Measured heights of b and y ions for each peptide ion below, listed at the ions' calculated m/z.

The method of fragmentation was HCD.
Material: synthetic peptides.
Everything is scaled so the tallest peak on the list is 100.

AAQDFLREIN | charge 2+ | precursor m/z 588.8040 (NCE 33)
133.061[96] "y1"
143.081[63] "b2"
246.145[12] "y2"
271.140[20] "b3"
375.187[1] "y3"
386.167[15] "b4"
396.224[2] "y6²⁺"
401.714[8] "b7²⁺"
466.235[11] "b8²⁺"
517.767[6] "y8²⁺"
531.289[52] "y4"
533.235[6] "b5"
644.373[54] "y5"
646.320[2] "b6"
791.441[60] "y6"
802.421[11] "b7"
906.468[100] "y7"
931.463[54] "b8"
1034.526[26] "y8"
1044.547[21] "b9"
1105.564[3] "y9"

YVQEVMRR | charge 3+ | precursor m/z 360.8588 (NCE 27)
175.119[13] "y1"
263.139[3] "b2"
281.168[8] "y4²⁺"
345.689[8] "y5²⁺"
409.719[100] "y6²⁺"
459.253[89] "y7²⁺"
462.261[2] "y3"
561.329[3] "y4"
690.372[3] "y5"

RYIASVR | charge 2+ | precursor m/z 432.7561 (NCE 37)
175.119[100] "y1"
274.187[5] "y2"
432.257[24] "y4"
433.256[53] "b3"
504.293[20] "b4"
545.341[35] "y5"
591.325[40] "b5"
708.404[43] "y6"

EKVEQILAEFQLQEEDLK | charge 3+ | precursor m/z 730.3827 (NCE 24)
147.113[19] "y1"
258.145[3] "b2"
260.197[22] "y2"
357.213[5] "b3"
364.203[6] "b6²⁺"
375.224[19] "y3"
381.187[9] "y6²⁺"
420.745[12] "b7²⁺"
437.729[21] "y7²⁺"
456.263[15] "b8²⁺"
486.256[8] "b4"
501.759[14] "y8²⁺"
504.266[22] "y4"
520.785[30] "b9²⁺"
575.293[35] "y9²⁺"
594.319[17] "b10²⁺"
614.314[12] "b5"
633.309[54] "y5"
639.814[6] "y10²⁺"
658.348[47] "b11²⁺"
675.333[9] "y11²⁺"
714.890[23] "b12²⁺"
727.398[40] "b6"
731.875[12] "y12²⁺"
761.368[94] "y6"
778.920[10] "b13²⁺"
788.417[3] "y13²⁺"
840.483[28] "b7"
843.441[6] "b14²⁺"
852.446[1] "y14²⁺"
874.452[100] "y7"
907.962[4] "b15²⁺"
911.520[24] "b8"
965.476[8] "b16²⁺"
1002.510[41] "y8"
1022.018[3] "b17²⁺"
1040.562[49] "b9"
1149.579[25] "y9"
1187.631[13] "b10"
1278.621[11] "y10"
1315.689[12] "b11"
1349.658[11] "y11"
1428.773[3] "b12"

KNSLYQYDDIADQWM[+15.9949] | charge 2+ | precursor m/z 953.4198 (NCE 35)
166.053[81] "y1"
243.145[10] "b2"
330.177[6] "b3"
352.133[100] "y2"
443.261[11] "b4"
480.191[4] "y3"
564.254[3] "b9²⁺"
595.218[3] "y4"
606.325[16] "b5"
666.255[2] "y5"
734.383[17] "b6"
897.446[10] "b7"
1012.473[10] "b8"
1127.500[26] "b9"
1240.584[10] "b10"
1311.622[5] "b11"
1426.649[4] "b12"

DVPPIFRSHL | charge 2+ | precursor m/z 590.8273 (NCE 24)
215.103[2] "b2"
312.155[1] "b3"
435.253[2] "y7²⁺"
483.780[100] "y8²⁺"
533.314[1] "y9²⁺"
869.499[5] "y7"
966.552[3] "y8"

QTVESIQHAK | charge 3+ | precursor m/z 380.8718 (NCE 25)
147.113[25] "y1"
178.108[5] "y3²⁺"
218.150[31] "y2"
230.114[8] "b2"
242.137[10] "y4²⁺"
298.679[24] "y5²⁺"
329.182[17] "b3"
342.195[76] "y6²⁺"
355.209[66] "y3"
406.717[46] "y7²⁺"
456.251[37] "y8²⁺"
483.267[100] "y4"
497.751[10] "b9²⁺"
545.257[3] "b5"
596.352[29] "y5"
683.383[86] "y6"
812.426[46] "y7"

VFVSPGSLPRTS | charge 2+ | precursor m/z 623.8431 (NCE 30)
247.144[100] "b2"
346.213[14] "b3"
407.725[20] "y8²⁺"
433.245[5] "b4"
451.241[84] "y9²⁺"
460.251[3] "y4"
500.775[10] "y10²⁺"
660.367[3] "y6"
717.389[4] "y7"
814.442[32] "y8"
901.474[100] "y9"
1000.542[16] "y10"
1147.611[1] "y11"

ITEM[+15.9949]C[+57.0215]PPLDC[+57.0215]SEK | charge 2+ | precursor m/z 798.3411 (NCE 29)
147.113[7] "y1"
215.139[8] "b2"
276.155[2] "y2"
344.182[8] "b3"
363.187[5] "y3"
473.221[8] "y8²⁺"
491.217[9] "b4"
523.218[3] "y4"
553.236[3] "y9²⁺"
626.754[6] "y10²⁺"
638.245[11] "y5"
651.248[5] "b5"
741.799[5] "y12²⁺"
751.329[6] "y6"
848.382[17] "y7"
945.435[100] "y8"
958.437[2] "b8"
1105.465[29] "y9"
1252.501[8] "y10"
1381.543[5] "y11"
1482.591[2] "y12"

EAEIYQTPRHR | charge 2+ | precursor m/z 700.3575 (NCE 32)
175.119[100] "y1"
201.087[24] "b2"
312.178[30] "y2"
330.130[69] "b3"
333.693[2] "y5²⁺"
397.723[6] "y6²⁺"
443.214[14] "b4"
468.279[1] "y3"
479.254[16] "y7²⁺"
535.796[59] "y8²⁺"
565.332[22] "y4"
600.318[12] "y9²⁺"
606.277[5] "b5"
613.302[1] "b10²⁺"
635.836[46] "y10²⁺"
666.379[14] "y5"
794.438[11] "y6"
835.383[3] "b7"
957.501[20] "y7"
1088.537[18] "b9"
1225.596[40] "b10"

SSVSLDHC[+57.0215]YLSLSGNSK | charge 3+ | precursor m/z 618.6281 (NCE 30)
147.113[6] "y1"
175.071[24] "b2"
234.145[13] "y2"
274.140[3] "b3"
348.188[7] "y3"
405.209[21] "y4"
443.690[1] "b8²⁺"
492.241[52] "y5"
605.325[25] "y6"
633.301[22] "y11²⁺"
681.822[5] "b12²⁺"
690.814[15] "y12²⁺"
692.357[72] "y7"
747.356[14] "y13²⁺"
790.872[100] "y14²⁺"
805.441[18] "y8"
840.406[43] "y15²⁺"
883.923[9] "y16²⁺"
886.372[10] "b8"
968.505[13] "y9"
1049.436[19] "b9"
1128.535[20] "y10"
1162.520[5] "b10"
1249.552[2] "b11"

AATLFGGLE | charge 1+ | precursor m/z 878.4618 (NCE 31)
143.081[10] "b2"
148.060[14] "y1"
244.129[100] "b3"
261.145[8] "y2"
318.166[11] "y3"
357.213[48] "b4"
504.282[18] "b5"
522.256[42] "y5"
618.325[15] "b7"
635.340[10] "y6"
731.409[13] "b8"

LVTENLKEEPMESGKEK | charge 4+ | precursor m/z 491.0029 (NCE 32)
147.113[21] "y1"
213.160[64] "b2"
231.140[2] "y4²⁺"
274.656[19] "y5²⁺"
276.155[17] "y2"
314.207[3] "b3"
404.250[8] "y3"
404.697[2] "y7²⁺"
453.223[74] "y8²⁺"
461.272[31] "y4"
464.261[2] "b8²⁺"
468.906[1] "y12³⁺"
506.920[3] "y13³⁺"
528.782[4] "b9²⁺"
548.304[100] "y5"
549.935[4] "y14³⁺"
557.293[4] "b5"
577.309[4] "b10²⁺"
582.266[4] "y10²⁺"
583.617[38] "y15³⁺"
616.640[4] "y16³⁺"
646.314[30] "y11²⁺"
670.377[2] "b6"
677.346[87] "y6"
702.856[13] "y12²⁺"
750.866[9] "b13²⁺"
759.877[50] "y13²⁺"
808.387[28] "y7"
824.398[25] "y14²⁺"
843.424[1] "b15²⁺"
874.922[19] "y15²⁺"
905.440[38] "y8"
1034.482[8] "y9"
1056.557[3] "b9"
1163.525[14] "y10"
1291.620[4] "y11"

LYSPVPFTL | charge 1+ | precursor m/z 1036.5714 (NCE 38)
132.102[8] "y1"
233.150[100] "y2"
277.155[73] "b2"
364.187[61] "b3"
380.218[25] "y3"
461.239[12] "b4"
477.271[94] "y4"
560.308[4] "b5"
576.339[6] "y5"